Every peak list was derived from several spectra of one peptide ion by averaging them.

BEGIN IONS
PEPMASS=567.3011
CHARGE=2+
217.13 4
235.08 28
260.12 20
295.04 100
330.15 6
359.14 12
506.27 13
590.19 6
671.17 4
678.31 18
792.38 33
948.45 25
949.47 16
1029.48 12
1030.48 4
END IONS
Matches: {"NAGVNGDFVIK": 0.99}
Modified residues: none
Matched intensity: 46%
Order taken from the database: N1-A2, G3-V4, G6-D7, I10-K11
Fragment annotation:
260.12: y_2
359.14: y_3
506.27: y_4
678.31: y_6
792.38: y_7
948.45: y_9
949.47: y_9 isotope

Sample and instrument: organism=Zea mays. Fragmented by HCD. Fragment masses are of low resolution, good to about 0.5 m/z.